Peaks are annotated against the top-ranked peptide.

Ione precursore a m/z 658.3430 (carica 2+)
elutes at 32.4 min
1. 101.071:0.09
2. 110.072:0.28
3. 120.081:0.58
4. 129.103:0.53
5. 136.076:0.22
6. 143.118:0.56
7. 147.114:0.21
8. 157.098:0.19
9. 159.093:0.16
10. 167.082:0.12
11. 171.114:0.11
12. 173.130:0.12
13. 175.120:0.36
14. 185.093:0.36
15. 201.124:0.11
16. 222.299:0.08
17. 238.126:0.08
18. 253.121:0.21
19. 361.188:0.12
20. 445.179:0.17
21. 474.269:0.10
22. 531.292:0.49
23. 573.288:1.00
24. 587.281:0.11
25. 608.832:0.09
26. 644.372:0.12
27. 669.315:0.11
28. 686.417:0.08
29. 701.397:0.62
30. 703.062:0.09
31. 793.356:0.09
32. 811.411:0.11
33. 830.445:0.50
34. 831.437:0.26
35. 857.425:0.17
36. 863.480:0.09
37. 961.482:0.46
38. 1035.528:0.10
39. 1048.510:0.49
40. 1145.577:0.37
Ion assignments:
y1+ +R	175.12
y3+ +AD	361.19
y4+ +L	474.27
y5+ +G	531.29
y6+ +L	644.37
y7+ +G	701.40
y8+ +E	830.45
y9+ +M	961.48
y10+ +S	1048.51
y11+ +P	1145.58
y11++	573.29
b2+ +GL	171.11
a2+	143.12
int(PS-CO)	157.10
int(PS-H2O)	167.08
int(PS)	185.09
int(PSME)	445.18
Proposed peptide: GLPSMEGLGLADR
Confidence in the match: near certain
PTMs: none | Calculated monoisotopic mass: 1314.6602 Da | Error: +8.6 ppm | Explained intensity: 61% | Backbone bonds with an ion: 10 of 12 | Protein match: Carbamoyl phosphate synthase small chain (carA, A0A4P6HKM2) | Protein positions: 146-158 | Residues whose order the peaks leave open: G1-L2, A11-D12

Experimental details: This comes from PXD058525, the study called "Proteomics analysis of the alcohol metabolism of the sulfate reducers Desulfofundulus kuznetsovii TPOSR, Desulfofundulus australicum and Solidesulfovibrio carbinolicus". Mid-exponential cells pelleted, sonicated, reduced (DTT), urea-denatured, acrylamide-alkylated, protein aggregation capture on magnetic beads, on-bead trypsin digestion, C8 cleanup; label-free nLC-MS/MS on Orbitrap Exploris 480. Conditions of this sample: material: cells; genotype: wild type; treatment: electron donor: methanol; dose: 20 mM; medium: sulfate basal medium with cobalt and vitamin B12; time: mid-exponential phase. Proteins were cut into peptides with trypsin. Mass spectrometer: Orbitrap Exploris 480. Fragmentation method: HCD.